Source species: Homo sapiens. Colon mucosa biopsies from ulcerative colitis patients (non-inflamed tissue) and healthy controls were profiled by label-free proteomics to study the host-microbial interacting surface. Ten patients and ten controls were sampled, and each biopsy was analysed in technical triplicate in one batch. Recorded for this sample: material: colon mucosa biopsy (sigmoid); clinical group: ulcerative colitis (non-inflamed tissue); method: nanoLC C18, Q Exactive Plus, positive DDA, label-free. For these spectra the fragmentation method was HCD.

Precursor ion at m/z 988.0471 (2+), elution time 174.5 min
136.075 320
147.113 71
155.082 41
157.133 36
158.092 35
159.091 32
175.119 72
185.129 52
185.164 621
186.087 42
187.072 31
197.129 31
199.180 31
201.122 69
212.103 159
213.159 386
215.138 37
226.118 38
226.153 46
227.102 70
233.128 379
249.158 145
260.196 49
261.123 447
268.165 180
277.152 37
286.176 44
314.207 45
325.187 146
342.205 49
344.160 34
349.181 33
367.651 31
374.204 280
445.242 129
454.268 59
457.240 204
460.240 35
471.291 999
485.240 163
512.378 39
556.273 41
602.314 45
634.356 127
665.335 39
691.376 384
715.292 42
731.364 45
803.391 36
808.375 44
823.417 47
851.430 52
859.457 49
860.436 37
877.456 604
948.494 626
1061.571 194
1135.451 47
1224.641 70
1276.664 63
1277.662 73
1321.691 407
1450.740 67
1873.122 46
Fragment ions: 147.113 [y(1)], 260.196 [y(2)], 471.291 [y(4)], 634.356 [y(5)], 691.376 [y(6)], 877.456 [y(7)], 948.494 [y(8)], 1061.571 [y(9)], 1224.641 [y(10)], 1321.691 [y(11)], 1450.740 [y(12)], 454.268 [y(4)-NH3], 860.436 [y(7)-NH3], 157.133 [internal IA-CO], 185.129 [internal IA], 185.164 [internal IV-CO], 212.103 [internal PN], 213.159 [internal IV], 227.102 [internal EP], 233.128 [internal PY-CO], 249.158 [internal YI-CO], 261.123 [internal PY], 277.152 [internal YI], 325.187 [internal PNL], 342.205 [internal IVE], 374.204 [internal PYI], 445.242 [internal PYIA], 136.075 [immonium Y], 159.091 [immonium W]
Best match: [Carbamyl]-LRIVEPYIAWGYPNLK
Confidence: high, 90%
Modified residues: carbamylation on the N-terminus | Formula: C95H143N23O23 | Monoisotopic mass: 1974.0727 Da | Intensity explained: 78% | Bonds covered: 11 of 15 | Protein match: Large ribosomal subunit protein uL30 (RPL7, P18124) | Position in protein: 133-148 | Neutral mass: 1974.080 Da | Stretches of unproven order: L1-V4, P13-N14